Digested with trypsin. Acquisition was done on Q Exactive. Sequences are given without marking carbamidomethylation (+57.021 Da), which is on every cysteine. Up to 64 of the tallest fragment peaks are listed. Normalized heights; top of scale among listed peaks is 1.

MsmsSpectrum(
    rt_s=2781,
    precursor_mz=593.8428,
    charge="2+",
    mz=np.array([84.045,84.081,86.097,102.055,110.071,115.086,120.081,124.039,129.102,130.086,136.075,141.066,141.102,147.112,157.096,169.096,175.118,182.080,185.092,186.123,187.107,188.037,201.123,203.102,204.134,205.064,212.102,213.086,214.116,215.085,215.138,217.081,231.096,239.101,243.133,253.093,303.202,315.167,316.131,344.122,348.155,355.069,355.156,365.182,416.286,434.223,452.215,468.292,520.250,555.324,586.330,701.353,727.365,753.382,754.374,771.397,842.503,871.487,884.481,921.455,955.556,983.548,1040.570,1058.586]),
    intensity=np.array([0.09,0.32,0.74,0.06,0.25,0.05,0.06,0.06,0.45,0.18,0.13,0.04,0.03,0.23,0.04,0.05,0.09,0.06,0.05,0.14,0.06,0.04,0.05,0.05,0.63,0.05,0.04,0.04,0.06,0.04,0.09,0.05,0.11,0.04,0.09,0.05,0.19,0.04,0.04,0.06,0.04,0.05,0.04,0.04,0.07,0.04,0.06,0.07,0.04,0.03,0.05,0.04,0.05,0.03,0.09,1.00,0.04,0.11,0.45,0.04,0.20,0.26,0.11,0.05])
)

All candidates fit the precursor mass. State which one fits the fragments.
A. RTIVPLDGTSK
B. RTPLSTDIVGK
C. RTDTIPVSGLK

RTPLSTDIVGK, choice B.

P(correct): 0.99
Explained peaks: y1 = 147.112, y2 = 204.134, y3 = 303.202, y4 = 416.286, b4 = 468.292, b5 = 555.324, b7 = 771.397, b8 = 884.481, b9 = 983.548, b10 = 1040.570, y1-H2O = 129.102, y1-NH3 = 130.086, y2-H2O = 186.123, y2-NH3 = 187.107, b7-H2O = 753.382, b7-NH3 = 754.374, a9 = 955.556, int(VG) = 157.096, int(LS) = 201.123, int(TD) = 217.081, imm K-NH3 = 84.081, imm L/I = 86.097